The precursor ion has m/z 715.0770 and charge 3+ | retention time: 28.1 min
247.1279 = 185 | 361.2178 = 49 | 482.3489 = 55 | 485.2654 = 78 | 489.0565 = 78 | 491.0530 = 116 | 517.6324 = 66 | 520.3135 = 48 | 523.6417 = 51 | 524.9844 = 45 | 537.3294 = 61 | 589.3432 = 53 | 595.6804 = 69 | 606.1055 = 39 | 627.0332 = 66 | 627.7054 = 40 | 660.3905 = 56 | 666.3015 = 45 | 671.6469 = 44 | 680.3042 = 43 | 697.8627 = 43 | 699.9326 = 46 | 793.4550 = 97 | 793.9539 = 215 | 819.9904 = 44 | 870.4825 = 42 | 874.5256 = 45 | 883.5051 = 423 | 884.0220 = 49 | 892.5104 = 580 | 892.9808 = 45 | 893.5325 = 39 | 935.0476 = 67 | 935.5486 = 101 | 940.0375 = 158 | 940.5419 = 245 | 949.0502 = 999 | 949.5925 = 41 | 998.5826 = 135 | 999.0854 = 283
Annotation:
| m/z | ion |
|---|---|
| 247.1279 | y2 +VE |
| 482.3489 | b4 |
| 874.5256 | b7 +YTQ |
| 537.3294 | b9 2+ +KA |
| 793.4550 | b14 2+ |
| 892.5104 | b16 2+ +PT |
| 949.0502 | b17 2+ +L |
| 998.5826 | b18 2+ +V |
| 883.5051 | b16-H2O 2+ |
| 940.0375 | b17-H2O 2+ |
| 940.5419 | b17-NH3 2+ |
| 999.0854 | b18 2+ M+1 |
Rank 1: ILVRYTQKAPQVSTPTLVE
Confidence in the match: fairly high, 90%
PTMs: none
Elemental formula: C97H163N25O29
Calculated monoisotopic mass: 2142.2049 Da
Precursor mass error: +2.0 ppm
Explained intensity: 66%
Taxon: Mus musculus

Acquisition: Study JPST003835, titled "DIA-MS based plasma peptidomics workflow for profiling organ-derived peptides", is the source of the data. Species sampled: Mus musculus. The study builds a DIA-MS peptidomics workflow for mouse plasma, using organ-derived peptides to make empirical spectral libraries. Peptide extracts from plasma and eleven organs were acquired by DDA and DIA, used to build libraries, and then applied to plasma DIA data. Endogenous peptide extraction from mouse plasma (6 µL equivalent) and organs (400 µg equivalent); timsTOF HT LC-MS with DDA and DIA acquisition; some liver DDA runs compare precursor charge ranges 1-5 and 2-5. Recorded for this sample: material: plasma; extract: endogenous peptide extract. No enzymatic digestion preceded the measurement of these peptides. These spectra were measured on timsTOF HT.